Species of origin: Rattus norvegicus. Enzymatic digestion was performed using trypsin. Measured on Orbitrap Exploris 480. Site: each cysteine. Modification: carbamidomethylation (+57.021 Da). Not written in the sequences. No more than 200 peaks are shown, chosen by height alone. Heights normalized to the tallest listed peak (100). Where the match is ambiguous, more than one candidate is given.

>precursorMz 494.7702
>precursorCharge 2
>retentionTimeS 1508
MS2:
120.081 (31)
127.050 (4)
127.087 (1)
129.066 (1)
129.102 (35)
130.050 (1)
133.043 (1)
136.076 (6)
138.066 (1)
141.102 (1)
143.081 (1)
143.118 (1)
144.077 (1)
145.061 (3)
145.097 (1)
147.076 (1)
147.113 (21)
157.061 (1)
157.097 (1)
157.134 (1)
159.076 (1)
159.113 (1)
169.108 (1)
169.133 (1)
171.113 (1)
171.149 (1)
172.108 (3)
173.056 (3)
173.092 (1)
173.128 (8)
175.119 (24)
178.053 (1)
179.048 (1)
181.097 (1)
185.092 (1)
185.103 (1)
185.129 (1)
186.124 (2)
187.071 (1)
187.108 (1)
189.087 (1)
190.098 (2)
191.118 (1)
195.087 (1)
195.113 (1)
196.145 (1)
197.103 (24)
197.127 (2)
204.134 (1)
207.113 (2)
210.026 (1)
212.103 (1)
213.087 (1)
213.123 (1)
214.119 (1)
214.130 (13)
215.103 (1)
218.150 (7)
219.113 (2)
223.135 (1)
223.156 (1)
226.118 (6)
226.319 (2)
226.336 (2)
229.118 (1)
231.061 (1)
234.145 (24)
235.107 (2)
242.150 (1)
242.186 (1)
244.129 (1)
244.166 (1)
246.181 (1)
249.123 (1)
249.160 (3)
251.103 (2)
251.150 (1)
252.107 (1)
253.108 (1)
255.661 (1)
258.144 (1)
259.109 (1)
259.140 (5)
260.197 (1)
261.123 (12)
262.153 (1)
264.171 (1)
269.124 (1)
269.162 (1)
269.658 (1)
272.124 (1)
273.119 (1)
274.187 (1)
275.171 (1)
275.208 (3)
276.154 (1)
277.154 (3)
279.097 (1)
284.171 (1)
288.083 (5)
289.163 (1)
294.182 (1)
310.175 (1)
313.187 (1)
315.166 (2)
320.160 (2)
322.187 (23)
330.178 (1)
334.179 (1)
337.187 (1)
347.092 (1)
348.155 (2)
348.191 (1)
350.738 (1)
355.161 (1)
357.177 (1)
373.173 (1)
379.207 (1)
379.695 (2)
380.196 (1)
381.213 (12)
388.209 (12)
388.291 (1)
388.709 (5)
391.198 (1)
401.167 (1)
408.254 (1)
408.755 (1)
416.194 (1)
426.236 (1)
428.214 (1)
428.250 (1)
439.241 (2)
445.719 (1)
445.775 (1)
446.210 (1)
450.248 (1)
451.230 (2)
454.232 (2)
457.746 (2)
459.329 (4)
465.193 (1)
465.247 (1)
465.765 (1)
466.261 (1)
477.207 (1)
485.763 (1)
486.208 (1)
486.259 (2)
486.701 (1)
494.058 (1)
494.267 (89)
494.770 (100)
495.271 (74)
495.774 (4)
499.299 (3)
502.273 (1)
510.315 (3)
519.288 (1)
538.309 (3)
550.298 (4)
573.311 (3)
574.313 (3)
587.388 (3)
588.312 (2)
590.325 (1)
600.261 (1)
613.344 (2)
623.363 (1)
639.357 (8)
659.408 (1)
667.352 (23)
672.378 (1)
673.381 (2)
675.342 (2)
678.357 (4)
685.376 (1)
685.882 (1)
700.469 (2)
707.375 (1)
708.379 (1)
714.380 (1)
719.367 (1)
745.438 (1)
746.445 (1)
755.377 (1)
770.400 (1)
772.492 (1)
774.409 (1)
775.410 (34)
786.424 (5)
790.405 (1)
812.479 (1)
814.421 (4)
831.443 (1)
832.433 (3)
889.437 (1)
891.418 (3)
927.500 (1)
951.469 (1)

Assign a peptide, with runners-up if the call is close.
GRPQVEFR
Certainty: 0.99

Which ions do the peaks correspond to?
175.119 is y1 | 322.187 is y2 | 451.230 is y3 | 550.298 is y4 | 678.357 is y5 | 775.410 is y6 | 388.209 is y6^2 | 466.261 is y7^2 | 214.130 is b2 | 439.241 is b4 | 538.309 is b5 | 269.658 is b5^2 | 667.352 is b6 | 334.179 is b6^2 | 814.421 is b7 | 379.207 is y6-18^2 | 379.695 is y6-17^2 | 457.746 is y7-17^2 | 197.103 is b2-17 | 510.315 is a5 | 639.357 is a6 | 786.424 is a7 | 485.763 is precursor-18^2 | 486.259 is precursor-17^2 | 494.770 is precursor^2 | 226.118 is internal-PQ | 229.118 is internal-VE | 357.177 is internal-QVE | 454.232 is internal-PQVE | 120.081 is imm(F) | 380.196 is y6-17^2 iso1 | 388.709 is y6^2 iso1 | 495.271 is precursor^2 iso1 | 495.774 is precursor^2 iso2
Another precursor seems to contribute: VDVSPTSQR, charge 2, m/z 494.76; its peaks: 215.103 is b2 | 588.312 is y5 | 675.342 is y6 | 774.409 is y7 | 889.437 is y8